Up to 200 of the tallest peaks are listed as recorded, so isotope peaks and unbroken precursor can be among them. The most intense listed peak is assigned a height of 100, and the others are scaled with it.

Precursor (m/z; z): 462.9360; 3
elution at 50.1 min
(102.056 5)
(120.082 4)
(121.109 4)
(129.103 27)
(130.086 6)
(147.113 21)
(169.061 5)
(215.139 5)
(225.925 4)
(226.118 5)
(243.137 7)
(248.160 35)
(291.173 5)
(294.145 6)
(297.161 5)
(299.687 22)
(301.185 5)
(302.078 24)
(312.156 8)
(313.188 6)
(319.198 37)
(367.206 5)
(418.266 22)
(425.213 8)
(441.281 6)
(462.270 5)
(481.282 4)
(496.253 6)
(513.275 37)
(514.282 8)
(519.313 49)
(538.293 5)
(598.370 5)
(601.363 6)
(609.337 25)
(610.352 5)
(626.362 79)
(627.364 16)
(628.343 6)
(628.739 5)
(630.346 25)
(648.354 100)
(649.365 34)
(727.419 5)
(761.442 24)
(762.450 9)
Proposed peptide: ANKAQLIETVATK (0.99)
Molecular formula: C60H107N17O20 | Mass error: -1.2 ppm | Intensity explained: 76% | Bond coverage: 9 of 12 | Source protein: DNA-binding protein HU (BSQ49_06365, A0A3Q8CC97) | Residues: 2-14 | Organism: Liquorilactobacillus hordei | Precursor neutral mass: 1385.786 Da
Ion assignments: 648.354 -> y6 | 626.362 -> b6 | 519.313 -> y5 | 513.275 -> b5 | 319.198 -> y3 | 248.160 -> y2 | 129.103 -> y1-H2O | 609.337 -> b6-NH3 | 630.346 -> y6-H2O | 761.442 -> y7 | 418.266 -> y4 | 147.113 -> y1 | 627.364 -> b6 M+1 | 762.450 -> y7 M+1 | 514.282 -> b5 M+1 | 130.086 -> y1-NH3 | 313.188 -> internal AQL | 496.253 -> b5-NH3 | 441.281 -> internal KAQL | 601.363 -> y11++ | 169.061 -> b2-NH3 | 598.370 -> a6 | 301.185 -> y3-H2O | 102.056 -> imm. E | 367.206 -> b4-H2O

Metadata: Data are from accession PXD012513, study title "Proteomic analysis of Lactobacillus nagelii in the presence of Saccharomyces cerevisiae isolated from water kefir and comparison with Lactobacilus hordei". Proteolysis was carried out with trypsin. Acquisition: HCD on Q Exactive HF.